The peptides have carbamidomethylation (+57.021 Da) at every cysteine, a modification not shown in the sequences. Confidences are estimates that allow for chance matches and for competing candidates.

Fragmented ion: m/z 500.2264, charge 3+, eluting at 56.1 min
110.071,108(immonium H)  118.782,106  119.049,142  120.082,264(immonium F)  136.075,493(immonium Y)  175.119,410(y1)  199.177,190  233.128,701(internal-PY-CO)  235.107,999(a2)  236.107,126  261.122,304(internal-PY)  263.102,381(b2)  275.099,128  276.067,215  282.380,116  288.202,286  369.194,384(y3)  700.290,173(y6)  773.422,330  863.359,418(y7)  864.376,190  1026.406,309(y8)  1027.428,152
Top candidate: DFIPYYESDGHR (prob. 90%)
Calculated monoisotopic mass: 1497.6525 Da
Precursor mass error: +3.3 ppm
Explained intensity: 71%
Bond coverage: 6 of 11
Protein's organism: Streptococcus pneumoniae
Observed mass: 1497.657 Da

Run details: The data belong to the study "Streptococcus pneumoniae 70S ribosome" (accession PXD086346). Species of origin: Streptococcus pneumoniae TIGR4. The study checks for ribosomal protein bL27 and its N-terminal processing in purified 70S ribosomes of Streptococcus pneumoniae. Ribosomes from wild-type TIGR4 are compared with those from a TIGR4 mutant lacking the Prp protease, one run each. The proteins had been digested by trypsin. Data acquired on Q Exactive HF.